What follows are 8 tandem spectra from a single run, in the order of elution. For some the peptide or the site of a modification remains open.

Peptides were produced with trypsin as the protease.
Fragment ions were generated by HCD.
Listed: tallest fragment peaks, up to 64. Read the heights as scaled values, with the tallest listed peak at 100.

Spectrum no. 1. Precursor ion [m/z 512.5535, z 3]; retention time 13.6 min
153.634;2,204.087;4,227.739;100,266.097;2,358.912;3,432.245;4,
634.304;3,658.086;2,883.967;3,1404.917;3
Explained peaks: 432.245 -> y4; 634.304 -> y6
Putative IDs:
* GHSTSTDDTSDPTSK (60%)

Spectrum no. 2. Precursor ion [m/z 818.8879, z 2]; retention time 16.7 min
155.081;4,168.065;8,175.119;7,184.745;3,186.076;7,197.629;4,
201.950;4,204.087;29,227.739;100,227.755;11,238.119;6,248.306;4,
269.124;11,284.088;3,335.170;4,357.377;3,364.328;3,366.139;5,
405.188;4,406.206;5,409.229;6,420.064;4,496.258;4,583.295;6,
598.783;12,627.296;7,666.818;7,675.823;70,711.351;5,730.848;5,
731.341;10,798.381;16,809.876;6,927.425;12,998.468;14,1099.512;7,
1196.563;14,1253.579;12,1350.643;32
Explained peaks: 175.119 -> y1; 409.229 -> y3; 496.258 -> y4; 583.295 -> y5; 711.351 -> y6; 798.381 -> y7; 927.425 -> y8; 998.468 -> y9; 1099.512 -> y10; 1196.563 -> y11; 598.783 -> y11^2; 1253.579 -> y12; 627.296 -> y12^2; 1350.643 -> y13; 675.823 -> y13^2; 666.818 -> y13-H2O^2; 730.848 -> y14-H2O^2; 731.341 -> y14-NH3^2; 269.124 -> b3-H2O; 809.876 -> parent-H2O^2; 155.081 -> int(PG)
Putative IDs:
* ASQPGPTAESQSSPHR (99%)

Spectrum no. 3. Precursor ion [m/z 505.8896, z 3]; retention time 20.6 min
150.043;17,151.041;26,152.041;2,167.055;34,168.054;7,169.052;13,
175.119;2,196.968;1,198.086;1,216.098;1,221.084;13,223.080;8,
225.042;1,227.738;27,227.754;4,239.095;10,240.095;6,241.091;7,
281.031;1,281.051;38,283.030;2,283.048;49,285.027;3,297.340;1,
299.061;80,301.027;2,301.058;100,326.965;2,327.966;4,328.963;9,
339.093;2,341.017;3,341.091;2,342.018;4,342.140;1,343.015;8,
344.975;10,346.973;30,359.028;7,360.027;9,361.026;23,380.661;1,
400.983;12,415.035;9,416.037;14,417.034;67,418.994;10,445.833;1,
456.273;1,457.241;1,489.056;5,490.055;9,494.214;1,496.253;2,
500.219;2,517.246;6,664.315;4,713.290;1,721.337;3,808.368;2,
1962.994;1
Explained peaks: 175.119 -> y1; 517.246 -> y4; 664.315 -> y5; 721.337 -> y6; 808.368 -> y7; 216.098 -> b2; 198.086 -> b2-H2O; 342.140 -> b4-H2O; 500.219 -> parent-NH3^3
Putative IDs:
* QSSGYANSGFNNNR (90%)

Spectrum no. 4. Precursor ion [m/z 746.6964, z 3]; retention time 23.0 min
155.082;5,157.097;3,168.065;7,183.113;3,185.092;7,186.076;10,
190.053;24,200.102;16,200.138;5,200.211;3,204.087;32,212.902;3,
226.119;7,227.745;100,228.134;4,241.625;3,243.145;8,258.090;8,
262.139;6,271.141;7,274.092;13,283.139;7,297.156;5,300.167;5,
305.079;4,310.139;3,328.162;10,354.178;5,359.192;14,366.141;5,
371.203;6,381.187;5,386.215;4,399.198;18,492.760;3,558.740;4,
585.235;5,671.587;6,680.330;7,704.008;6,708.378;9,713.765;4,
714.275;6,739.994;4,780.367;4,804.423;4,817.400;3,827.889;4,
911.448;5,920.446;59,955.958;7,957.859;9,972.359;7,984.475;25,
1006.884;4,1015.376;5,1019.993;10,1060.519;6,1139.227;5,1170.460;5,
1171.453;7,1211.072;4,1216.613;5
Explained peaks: 262.139 -> y2; 359.192 -> y3; 817.400 -> y9; 1060.519 -> y12; 1216.613 -> y14; 920.446 -> y21^2; 955.958 -> y22^2; 984.475 -> y23^2; 1019.993 -> y24^2; 680.330 -> y24^3; 704.008 -> y25^3; 200.102 -> b3; 271.141 -> b4; 328.162 -> b5; 399.198 -> b6; 911.448 -> y21-H2O^2; 381.187 -> b6-H2O; 243.145 -> a4; 300.167 -> a5; 371.203 -> a6; 226.119 -> int(GAP); 297.156 -> int(AGAP)
Putative IDs:
* GAAAGAPSSSGAHGVSGVVSGGSAPDK (90%)

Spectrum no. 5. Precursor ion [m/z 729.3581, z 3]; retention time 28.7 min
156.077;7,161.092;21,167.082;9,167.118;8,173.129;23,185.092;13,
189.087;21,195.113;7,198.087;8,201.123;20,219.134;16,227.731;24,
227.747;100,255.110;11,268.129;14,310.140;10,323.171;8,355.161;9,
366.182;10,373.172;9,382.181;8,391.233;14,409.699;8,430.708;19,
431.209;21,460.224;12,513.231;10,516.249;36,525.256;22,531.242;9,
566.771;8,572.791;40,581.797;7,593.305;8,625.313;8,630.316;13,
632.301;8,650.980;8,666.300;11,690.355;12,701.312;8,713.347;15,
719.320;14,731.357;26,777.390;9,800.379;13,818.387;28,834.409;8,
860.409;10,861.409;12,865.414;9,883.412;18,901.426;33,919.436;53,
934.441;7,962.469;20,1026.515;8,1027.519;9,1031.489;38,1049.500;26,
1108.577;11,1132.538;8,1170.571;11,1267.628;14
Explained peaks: 219.134 -> y2; 1170.571 -> y12; 1267.628 -> y13; 189.087 -> b2; 373.172 -> b4; 719.320 -> b8; 818.387 -> b9; 919.436 -> b10; 201.123 -> y2-H2O; 268.129 -> b3-H2O; 355.161 -> b4-H2O; 701.312 -> b8-H2O; 800.379 -> b9-H2O; 901.426 -> b10-H2O; 161.092 -> a2; 391.233 -> int(PPPV); 531.242 -> int(PSTSSA); 593.305 -> int(PPVGNQ)
Putative IDs:
* TSPSTSSAVTPPPVGNQSGQSIS (90%)

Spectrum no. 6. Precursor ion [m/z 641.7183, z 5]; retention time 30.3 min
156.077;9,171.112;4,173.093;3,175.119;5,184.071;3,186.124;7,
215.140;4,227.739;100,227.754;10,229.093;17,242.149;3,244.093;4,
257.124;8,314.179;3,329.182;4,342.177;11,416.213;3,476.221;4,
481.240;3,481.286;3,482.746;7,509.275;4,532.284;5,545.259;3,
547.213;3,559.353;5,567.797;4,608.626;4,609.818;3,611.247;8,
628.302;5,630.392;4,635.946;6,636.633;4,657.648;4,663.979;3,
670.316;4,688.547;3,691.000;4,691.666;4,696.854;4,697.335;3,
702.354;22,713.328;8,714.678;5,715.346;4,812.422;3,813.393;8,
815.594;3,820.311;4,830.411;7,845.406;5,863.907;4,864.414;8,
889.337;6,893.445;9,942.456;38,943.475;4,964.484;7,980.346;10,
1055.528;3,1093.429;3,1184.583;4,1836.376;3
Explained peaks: 175.119 -> y1; 713.328 -> y13^2; 863.907 -> y16^2; 628.302 -> y18^3; 691.000 -> y20^3; 714.678 -> y21^3; 893.445 -> b8; 964.484 -> b9; 482.746 -> b9^2; 532.284 -> b10^2; 567.797 -> b11^2
Putative IDs:
* RPQPVAEDAVATSGVSTLSSTVSHDSQNAHR (90%)

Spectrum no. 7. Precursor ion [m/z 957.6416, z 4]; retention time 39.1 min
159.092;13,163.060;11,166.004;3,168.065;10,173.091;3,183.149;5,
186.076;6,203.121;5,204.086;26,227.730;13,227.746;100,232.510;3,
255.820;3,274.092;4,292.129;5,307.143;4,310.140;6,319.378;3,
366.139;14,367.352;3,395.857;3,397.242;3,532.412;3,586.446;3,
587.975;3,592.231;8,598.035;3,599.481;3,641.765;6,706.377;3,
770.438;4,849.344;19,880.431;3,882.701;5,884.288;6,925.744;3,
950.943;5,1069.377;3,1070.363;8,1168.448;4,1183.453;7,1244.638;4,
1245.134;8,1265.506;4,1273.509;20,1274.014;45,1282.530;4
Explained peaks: 307.143 -> y2; 1168.448 -> y20^2; 1273.509 -> y22^2; 849.344 -> y22^3; 884.288 -> b8; 1070.363 -> b9; 1183.453 -> b10; 1282.530 -> b11; 159.092 -> imm W; 1274.014 -> y22^2 iso1
Putative IDs:
* MYC(cam)GADGEWLVPIGNC(cam)LC(cam)NAGHEEQNGEC(cam)QAC(cam)K (60%)

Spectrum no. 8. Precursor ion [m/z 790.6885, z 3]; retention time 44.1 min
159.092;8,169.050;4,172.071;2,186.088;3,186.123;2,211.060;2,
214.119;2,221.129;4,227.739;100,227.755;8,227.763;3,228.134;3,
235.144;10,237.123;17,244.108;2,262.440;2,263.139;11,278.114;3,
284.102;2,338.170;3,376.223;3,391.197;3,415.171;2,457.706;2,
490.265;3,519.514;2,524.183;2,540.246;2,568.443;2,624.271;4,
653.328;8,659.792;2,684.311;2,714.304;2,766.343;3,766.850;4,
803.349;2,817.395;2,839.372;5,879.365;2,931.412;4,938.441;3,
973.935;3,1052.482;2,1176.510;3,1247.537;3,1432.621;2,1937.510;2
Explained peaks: 237.123 -> y2; 338.170 -> y3; 839.372 -> y8; 938.441 -> y9; 1052.482 -> y10; 263.139 -> b2; 376.223 -> b3; 490.265 -> b4; 653.328 -> b5; 931.412 -> b7; 1176.510 -> b9; 1247.537 -> b10; 1432.621 -> b12; 235.144 -> a2; 391.197 -> int(YIN); 415.171 -> int(GWNG); 524.183 -> int(YDMN); 159.092 -> imm W
Putative IDs:
* VYINYYDMNAANVGWNGSTFA (99%)